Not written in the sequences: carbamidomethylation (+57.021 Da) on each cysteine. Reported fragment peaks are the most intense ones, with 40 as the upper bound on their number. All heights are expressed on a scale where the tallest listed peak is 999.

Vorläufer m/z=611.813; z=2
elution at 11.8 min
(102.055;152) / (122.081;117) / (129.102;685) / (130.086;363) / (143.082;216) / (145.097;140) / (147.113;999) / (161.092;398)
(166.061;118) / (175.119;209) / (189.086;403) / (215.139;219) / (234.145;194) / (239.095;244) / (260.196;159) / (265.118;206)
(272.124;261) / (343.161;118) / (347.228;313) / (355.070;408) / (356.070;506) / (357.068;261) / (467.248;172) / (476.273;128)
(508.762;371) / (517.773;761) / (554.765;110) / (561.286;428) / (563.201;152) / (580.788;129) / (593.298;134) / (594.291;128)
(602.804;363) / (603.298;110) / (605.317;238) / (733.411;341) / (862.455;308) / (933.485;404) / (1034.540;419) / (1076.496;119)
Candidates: {"TSTAEKEESLK": "99%"}
PTMs: none; Molecular formula: C50H87N13O22; Theoretical neutral mass: 1221.6089 Da; Matched intensity: 70%; Backbone bonds with an ion: 10 of 10; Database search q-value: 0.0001; Neutral mass: 1221.611 Da
Explained peaks: immonium E at 102.055 | y1-H2O at 129.102 | y1-NH3 at 130.086 | y1 at 147.113 | a2 at 161.092 | b2 at 189.086 | y2 at 260.196 | b3-H2O at 272.124 | b4-H2O at 343.161 | y3 at 347.228 | y8++ at 467.248 | y4 at 476.273 | y9-H2O++ at 508.762 | y9++ at 517.773 | y10++ at 561.286 | p-H2O++ at 602.804 | p-NH3++ at 603.298 | y5 at 605.317 | y6 at 733.411 | y7 at 862.455 | y8 at 933.485 | y9 at 1034.540 | b10 at 1076.496

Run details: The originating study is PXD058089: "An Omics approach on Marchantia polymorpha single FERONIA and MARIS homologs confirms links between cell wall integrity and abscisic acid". Sample from Marchantia polymorpha. Digestion was done with trypsin. Spectra from Q Exactive Plus, fragmentation method HCD.